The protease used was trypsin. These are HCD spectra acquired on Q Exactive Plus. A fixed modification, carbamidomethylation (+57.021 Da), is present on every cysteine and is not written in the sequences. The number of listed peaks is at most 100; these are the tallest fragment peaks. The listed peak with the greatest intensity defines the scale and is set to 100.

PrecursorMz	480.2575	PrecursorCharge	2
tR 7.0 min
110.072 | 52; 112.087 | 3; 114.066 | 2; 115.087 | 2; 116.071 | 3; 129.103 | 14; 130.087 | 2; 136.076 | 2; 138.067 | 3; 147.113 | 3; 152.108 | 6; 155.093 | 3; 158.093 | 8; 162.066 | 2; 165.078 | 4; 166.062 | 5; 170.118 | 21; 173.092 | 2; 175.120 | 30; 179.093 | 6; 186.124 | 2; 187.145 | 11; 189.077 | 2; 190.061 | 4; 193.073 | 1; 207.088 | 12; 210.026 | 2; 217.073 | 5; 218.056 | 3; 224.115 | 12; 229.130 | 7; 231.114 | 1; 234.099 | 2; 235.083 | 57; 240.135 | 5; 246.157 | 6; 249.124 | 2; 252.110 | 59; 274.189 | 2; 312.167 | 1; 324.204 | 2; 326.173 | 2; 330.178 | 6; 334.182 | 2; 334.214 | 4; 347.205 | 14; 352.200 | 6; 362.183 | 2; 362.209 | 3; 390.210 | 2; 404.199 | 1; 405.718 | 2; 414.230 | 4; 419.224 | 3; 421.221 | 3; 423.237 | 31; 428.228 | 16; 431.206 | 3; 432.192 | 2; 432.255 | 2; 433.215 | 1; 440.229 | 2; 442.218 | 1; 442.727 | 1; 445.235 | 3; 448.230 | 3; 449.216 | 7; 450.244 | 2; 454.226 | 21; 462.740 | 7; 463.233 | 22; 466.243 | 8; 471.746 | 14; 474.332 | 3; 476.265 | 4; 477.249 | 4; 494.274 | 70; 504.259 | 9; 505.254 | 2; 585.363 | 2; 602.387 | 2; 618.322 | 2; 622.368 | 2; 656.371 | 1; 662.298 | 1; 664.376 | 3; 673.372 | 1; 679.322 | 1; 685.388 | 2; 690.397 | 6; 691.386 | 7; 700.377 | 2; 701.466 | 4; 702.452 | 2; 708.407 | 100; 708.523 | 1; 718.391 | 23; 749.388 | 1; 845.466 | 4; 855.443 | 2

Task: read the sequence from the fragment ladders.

From precursor m/z 480.2575 and charge 2+, the neutral mass comes to 958.500 Da.

y series, read from the C-terminus, starting from water plus a proton (19.018):
y1 175.120: +156.102 = R
y2 246.157: +71.037 = A
y3 347.205: +101.048 = T
y4 494.274: +147.069 = F
y(n) 708.407: +214.133 = a gap that fits L/I + T (order open)
y(n) 845.466: +137.059 = H
Beyond the last y ion, up to the whole peptide (MH+): 114.04 = N

b series read N-terminus first; origin at a proton (1.007):
b2 252.110: +251.103 = a gap that fits H + N (order open)
b(n) 466.243: +214.133 = a gap that fits L/I + T (order open)

What the steps support is NH[214.133]FTAR; they leave the rest open.

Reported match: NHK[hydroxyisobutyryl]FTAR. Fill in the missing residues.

K[hydroxyisobutyryl] accounts for the 214.133 gap (calc. 214.132).
Its calculated mass is 958.498 Da, and the precursor gives 958.500.

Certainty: very likely, 90%
Ion assignments: 175.120 -> y(1) +R | 246.157 -> y(2) +A | 347.205 -> y(3) +T | 494.274 -> y(4) +F | 708.407 -> y(5) +K[hydroxyisobutyryl] | 845.466 -> y(6) +H | 423.237 -> y(6)(2+) | 252.110 -> b(2) +NH | 466.243 -> b(3) +K[hydroxyisobutyryl] | 158.093 -> y(1)-NH3 | 229.130 -> y(2)-NH3 | 330.178 -> y(3)-NH3 | 476.265 -> y(4)-H2O | 477.249 -> y(4)-NH3 | 690.397 -> y(5)-H2O | 691.386 -> y(5)-NH3 | 414.230 -> y(6)-H2O(2+) | 234.099 -> b(2)-H2O | 235.083 -> b(2)-NH3 | 448.230 -> b(3)-H2O | 449.216 -> b(3)-NH3 | 224.115 -> a(2) | 471.746 -> precursor-NH3(2+) | 173.092 -> int TA | 231.114 -> int FT-H2O | 249.124 -> int FT | 324.204 -> int HK[hydroxyisobutyryl]-CO | 334.214 -> int K[hydroxyisobutyryl]F-CO | 352.200 -> int HK[hydroxyisobutyryl] | 362.209 -> int K[hydroxyisobutyryl]F | 110.072 -> Imm-H | 112.087 -> Imm-R-NH3